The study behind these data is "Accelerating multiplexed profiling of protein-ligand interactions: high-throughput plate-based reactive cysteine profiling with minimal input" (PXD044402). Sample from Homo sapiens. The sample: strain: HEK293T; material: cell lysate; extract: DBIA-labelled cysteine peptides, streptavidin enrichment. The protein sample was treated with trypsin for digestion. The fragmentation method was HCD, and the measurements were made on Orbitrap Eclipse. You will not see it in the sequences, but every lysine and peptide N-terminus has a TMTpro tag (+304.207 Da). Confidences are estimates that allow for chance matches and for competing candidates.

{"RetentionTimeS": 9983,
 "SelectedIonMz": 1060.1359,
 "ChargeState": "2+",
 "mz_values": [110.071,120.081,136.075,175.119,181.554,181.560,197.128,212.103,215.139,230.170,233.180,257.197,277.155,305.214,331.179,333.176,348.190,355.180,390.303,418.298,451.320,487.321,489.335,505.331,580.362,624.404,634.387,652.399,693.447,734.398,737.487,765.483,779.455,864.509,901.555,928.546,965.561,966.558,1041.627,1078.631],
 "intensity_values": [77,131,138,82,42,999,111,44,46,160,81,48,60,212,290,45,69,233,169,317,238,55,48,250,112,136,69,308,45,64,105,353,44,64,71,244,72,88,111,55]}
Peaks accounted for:
765.48 → b4
418.30 → b1
652.40 → b3
505.33 → b2
928.55 → b5
451.32 → y1
305.21 → tag ion
390.30 → a1
136.08 → imm(Y)
624.40 → a3
120.08 → imm(F)
580.36 → y2
1041.63 → b6
197.13 → int IT-H2O
737.49 → a4
966.56 → y6 M+1
965.56 → y6
348.19 → int SFL
634.39 → b3-H2O
864.51 → y5
277.16 → int LY
487.32 → b2-H2O
215.14 → int IT
693.45 → y3
Match: LSFLYLITGNLEK
Estimated probability: 99%
Not ruled out: none in contention
Elemental formula: C88[13C]14H165N17[15N]4O26 | Protein match: Coatomer subunit alpha (COPA, P53621) | Position in protein: 703-715 | Taxon: Homo sapiens | Order not fixed by the main ion series: G9-N10